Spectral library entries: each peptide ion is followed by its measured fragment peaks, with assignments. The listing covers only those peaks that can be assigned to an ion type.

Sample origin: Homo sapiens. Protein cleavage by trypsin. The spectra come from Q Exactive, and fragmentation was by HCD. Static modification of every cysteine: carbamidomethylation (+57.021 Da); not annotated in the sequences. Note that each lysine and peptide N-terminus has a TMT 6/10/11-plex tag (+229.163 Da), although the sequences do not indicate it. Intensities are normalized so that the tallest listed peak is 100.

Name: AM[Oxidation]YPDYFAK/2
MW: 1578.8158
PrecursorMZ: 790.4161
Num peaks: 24
120.081 8 immonium F
136.076 14 immonium Y
230.170 100 intact tag
273.212 26 a1
301.207 37 b1
376.150 7 internal-YPD
376.276 46 y1
384.244 33 b2-CH4SO
447.312 27 y2
448.243 15 b2
547.308 24 b3-CH4SO
583.310 9 a3
594.380 14 y3
611.307 6 b3
757.444 35 y4
758.414 72 precursor-CH4SO^2
759.388 34 b5-CH4SO
823.383 3 b5
872.471 6 y5
922.451 7 b6-CH4SO
969.524 38 y6
1069.516 8 b7-CH4SO
1132.592 11 y7
1215.624 8 y8-CH4SO
Confidence in the match: 99%